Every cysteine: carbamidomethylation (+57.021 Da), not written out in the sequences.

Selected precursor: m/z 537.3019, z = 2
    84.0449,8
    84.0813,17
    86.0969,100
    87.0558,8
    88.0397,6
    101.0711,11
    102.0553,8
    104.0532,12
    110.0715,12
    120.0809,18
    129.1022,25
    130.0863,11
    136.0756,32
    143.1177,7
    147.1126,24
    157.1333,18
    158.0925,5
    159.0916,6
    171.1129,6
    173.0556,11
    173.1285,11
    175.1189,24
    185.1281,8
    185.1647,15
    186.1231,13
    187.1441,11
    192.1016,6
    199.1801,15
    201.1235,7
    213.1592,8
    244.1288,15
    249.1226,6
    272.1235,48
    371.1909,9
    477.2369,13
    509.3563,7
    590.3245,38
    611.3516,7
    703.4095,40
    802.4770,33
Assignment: DGVILVNTSR, probability 0.70; or AVAELTNLSR, probability 0.05; or other, probability 0.25
The evidence is split between these peptides.
Neutral mass: 1072.589 Da
Fragment ions (first sequence):
    84.0449,8 "?"
    84.0813,17 "?"
    86.0969,100 "immonium L/I"
    87.0558,8 "immonium N"
    88.0397,6 "a1+"
    101.0711,11 "?"
    102.0553,8 "?"
    104.0532,12 "?"
    110.0715,12 "?"
    120.0809,18 "?"
    129.1022,25 "?"
    130.0863,11 "?"
    136.0756,32 "?"
    143.1177,7 "?"
    147.1126,24 "?"
    157.1333,18 "?"
    158.0925,5 "y1-NH3+"
    159.0916,6 "?"
    171.1129,6 "?"
    173.0556,11 "b2+"
    173.1285,11 "?"
    175.1189,24 "y1+"
    185.1281,8 "?"
    185.1647,15 "?"
    186.1231,13 "?"
    187.1441,11 "?"
    192.1016,6 "?"
    199.1801,15 "?"
    201.1235,7 "?"
    213.1592,8 "?"
    244.1288,15 "a3+"
    249.1226,6 "?"
    272.1235,48 "b3+"
    371.1909,9 "?"
    477.2369,13 "y4+"
    509.3563,7 "?"
    590.3245,38 "?"
    611.3516,7 "?"
    703.4095,40 "?"
    802.4770,33 "y7+"

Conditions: Experimental condition: organism: human gut metagenome; material: feces. The digesting enzyme was trypsin. Spectra from Q Exactive HF.